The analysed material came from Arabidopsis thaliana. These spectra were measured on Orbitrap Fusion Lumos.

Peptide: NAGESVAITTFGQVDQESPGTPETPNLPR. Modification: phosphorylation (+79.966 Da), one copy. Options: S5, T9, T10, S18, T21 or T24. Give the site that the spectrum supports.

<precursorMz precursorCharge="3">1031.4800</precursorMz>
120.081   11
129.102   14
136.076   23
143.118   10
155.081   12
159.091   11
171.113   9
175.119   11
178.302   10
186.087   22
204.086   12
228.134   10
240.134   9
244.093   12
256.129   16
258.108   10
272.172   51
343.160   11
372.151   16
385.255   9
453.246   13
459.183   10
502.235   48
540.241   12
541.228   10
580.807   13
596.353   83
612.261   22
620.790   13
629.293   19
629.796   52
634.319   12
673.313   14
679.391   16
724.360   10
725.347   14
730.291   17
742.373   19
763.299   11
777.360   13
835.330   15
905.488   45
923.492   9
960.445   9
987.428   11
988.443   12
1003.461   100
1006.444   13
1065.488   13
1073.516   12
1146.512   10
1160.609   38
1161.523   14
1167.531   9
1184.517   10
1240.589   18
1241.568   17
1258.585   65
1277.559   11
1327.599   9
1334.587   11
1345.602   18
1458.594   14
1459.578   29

The modification resides on T24; written in full, NAGESVAITTFGQVDQESPGTPET(ph)PNLPR. The ion evidence from y8^2 at 502.235, y6 at 777.360 and y8 at 1003.461 matches a modified T24 and not a modification on T21. Ion(s) y8^2 at 502.235, y11^2 at 629.796 and y8 at 1003.461: match for T24, no match for S18. Fits T24, not T10: y8^2 at 502.235, y11^2 at 629.796 and y8 at 1003.461.

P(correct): 0.99
Identified fragments: 120.081 [imm F], 143.118 [internal VA-CO], 155.081 [internal PG], 171.113 [internal VA], 175.119 [y1], 186.087 [b2], 228.134 [internal QV], 244.093 [internal DQ], 256.129 [internal PGT], 258.108 [internal QE], 272.172 [y2], 343.160 [internal QVD], 372.151 [b4], 385.255 [y3], 453.246 [y8-H3PO4^2], 459.183 [b5], 502.235 [y8^2], 540.241 [b6-H2O], 541.228 [b6-NH3], 580.807 [y11-H3PO4^2], 596.353 [y5], 612.261 [b7-NH3], 620.790 [y11-H2O^2], 629.293 [b7], 629.796 [y11^2], 673.313 [y12^2], 679.391 [y6-H3PO4], 724.360 [b8-H2O], 725.347 [b8-NH3], 742.373 [b8], 777.360 [y6], 905.488 [y8-H3PO4], 1003.461 [y8], 1073.516 [b11-H2O], 1160.609 [y11-H3PO4], 1161.523 [y10], 1167.531 [y21-NH3^2], 1240.589 [y11-H2O], 1241.568 [y11-NH3], 1258.585 [y11], 1327.599 [y12-H2O], 1345.602 [y12]